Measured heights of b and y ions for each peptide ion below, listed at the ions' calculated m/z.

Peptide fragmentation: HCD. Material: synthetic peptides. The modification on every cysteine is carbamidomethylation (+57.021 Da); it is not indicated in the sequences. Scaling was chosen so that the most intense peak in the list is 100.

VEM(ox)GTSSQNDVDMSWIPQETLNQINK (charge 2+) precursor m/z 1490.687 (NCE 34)
229.118 2 b2
261.156 9 y2
374.240 4 y3
376.154 3 b3
502.298 6 y4
616.341 16 y5
729.425 10 y6
830.473 13 y7
959.516 5 y8
1065.415 4 b10
1164.484 4 b11
1184.627 100 y10
1297.711 11 y11
1570.822 5 y13

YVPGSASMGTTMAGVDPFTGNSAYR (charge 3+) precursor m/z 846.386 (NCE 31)
175.119 18 y1
263.139 18 b2
338.182 5 y2
360.192 2 b3
384.685 1 y7^2+
409.219 6 y3
417.213 2 b4
496.251 9 y4
504.245 4 b5
506.746 41 y9^2+
564.259 9 y10^2+
575.282 5 b6
610.294 11 y5
662.314 3 b7
667.316 30 y6
677.823 1 y13^2+
743.343 1 y14^2+
768.363 40 y7
850.376 3 b9
915.432 20 y8
951.424 3 b10
1012.485 100 y9
1052.472 3 b11
1127.512 50 y10
1138.010 4 y23^2+
1183.512 1 b12
1226.580 5 y11
1254.549 2 b13
1283.601 15 y12
1311.571 2 b14
1354.639 6 y13
1410.639 1 b15
1485.679 1 y14
1586.727 2 y15
1744.796 1 y17
1962.868 1 y19

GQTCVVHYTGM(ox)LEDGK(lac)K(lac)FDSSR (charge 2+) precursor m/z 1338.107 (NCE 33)
175.119 34 y1
186.087 11 b2
287.135 12 b3
349.183 66 y3
464.210 10 y4
611.278 22 y5
811.394 21 y6
1015.960 24 y16^2+
1068.532 100 y8
1103.494 11 b10
1183.559 23 y9
1312.602 39 y10
1363.613 22 b12
1425.686 15 y11
1730.790 13 y14
1893.854 10 y15

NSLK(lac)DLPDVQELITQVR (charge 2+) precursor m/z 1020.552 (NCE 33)
175.119 10 y1
202.082 9 b2
274.187 4 y2
315.166 13 b3
402.246 3 y3
503.294 11 y4
515.282 4 b4
616.378 5 y5
630.309 7 b5
649.359 1 y11^2+
729.462 7 y6
743.393 1 b6
858.504 6 y7
986.563 10 y8
1085.631 20 y9
1200.658 6 y10
1297.711 100 y11
1410.795 15 y12
1525.822 22 y13
1725.938 7 y14

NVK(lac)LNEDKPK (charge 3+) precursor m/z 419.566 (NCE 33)
147.113 27 y1
214.119 9 b2
244.147 6 y4^2+
244.166 100 y2
365.690 6 y6^2+
372.261 47 y3
414.235 24 b3
422.232 15 y7^2+
487.287 31 y4
522.290 13 y8^2+
616.330 26 y5
730.373 84 y6
843.457 29 y7

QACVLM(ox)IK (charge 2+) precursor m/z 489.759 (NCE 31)
147.113 74 y1
200.103 26 b2
260.197 34 y2
407.232 42 y3
520.316 100 y4
572.286 1 b5
619.385 65 y5
832.406 1 b7
850.453 2 y7

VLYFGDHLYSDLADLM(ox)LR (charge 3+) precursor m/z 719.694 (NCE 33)
175.119 67 y1
213.160 100 b2
288.203 21 y2
376.223 17 b3
435.238 15 y3
548.323 54 y4
663.342 61 y11^2+
663.349 61 y5
731.872 22 y12^2+
734.387 64 y6
832.399 11 b7
847.471 33 y7
891.430 32 y15^2+
945.483 14 b8
962.498 18 y8
972.962 49 y16^2+
1029.504 14 y17^2+
1049.530 50 y9
1108.546 6 b9
1195.578 6 b10
1212.593 83 y10
1310.605 38 b11
1325.677 29 y11
1462.736 5 y12

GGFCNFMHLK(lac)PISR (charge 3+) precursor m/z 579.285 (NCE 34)
115.050 5 b2
175.119 17 y1
236.648 3 y4^2+
262.119 17 b3
262.151 7 y2
375.235 2 y3
461.777 46 y7^2+
472.288 100 y4
527.297 20 y8^2+
600.832 16 y9^2+
657.853 33 y10^2+
672.404 54 y5
785.488 64 y6
839.913 3 y13^2+
922.547 57 y7
1053.587 23 y8
1200.656 8 y9
1314.699 2 y10

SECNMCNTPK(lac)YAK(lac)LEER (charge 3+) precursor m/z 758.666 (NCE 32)
175.119 32 y1
217.082 32 b2
304.162 29 y2
373.706 6 y5^2+
409.224 7 y6^2+
433.204 34 y3
490.756 4 y7^2+
546.288 41 y4
590.814 2 y8^2+
639.340 71 y9^2+
689.864 8 y10^2+
729.278 1 b11^2+
746.404 55 y5
817.441 76 y6
826.901 4 y12^2+
896.270 7 b7
980.505 100 y7
1029.458 1 y15^2+
1180.621 16 y8
1277.674 62 y9
1378.721 1 y10
1492.764 1 y11

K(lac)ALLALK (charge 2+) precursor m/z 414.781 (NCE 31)
147.113 97 y1
260.197 40 y2
272.160 50 b2
331.234 48 y3
385.245 66 b3
444.318 34 y4
498.329 19 b4
557.402 100 y5
569.366 23 b5
628.439 81 y6
682.450 4 b6

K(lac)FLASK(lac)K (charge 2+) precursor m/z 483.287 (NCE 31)
147.113 26 y1
253.153 1 y4^2+
310.176 1 b5^2+
347.229 15 y2
348.192 41 b2
434.261 25 y3
461.276 23 b3
505.298 42 y4
532.313 4 b4
618.382 100 y5
765.451 38 y6

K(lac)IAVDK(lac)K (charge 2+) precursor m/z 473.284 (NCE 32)
147.113 38 y1
281.166 1 y4^2+
314.207 60 b2
347.229 46 y2
385.245 21 b3
400.232 1 b6^2+
462.256 18 y3
484.313 4 b4
561.324 18 y4
599.340 4 b5
632.361 100 y5
745.445 1 y6
799.456 1 b6

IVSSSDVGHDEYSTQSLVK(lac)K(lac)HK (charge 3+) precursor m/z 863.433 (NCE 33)
147.113 26 y1
213.160 74 b2
284.172 46 y2
300.192 19 b3
484.288 47 y3
684.404 63 y4
783.472 60 y5
896.556 26 y6
922.463 13 y14^2+
950.974 49 y15^2+
983.588 56 y7
1000.508 28 y16^2+
1188.569 100 y20^2+
1221.593 24 b21^2+
1299.727 34 y10
1706.859 14 y13

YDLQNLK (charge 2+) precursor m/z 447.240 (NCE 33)
147.113 24 y1
260.197 17 y2
279.098 39 b2
308.195 2 y5^2+
374.240 49 y3
392.182 3 b3
502.298 29 y4
615.382 75 y5
730.409 100 y6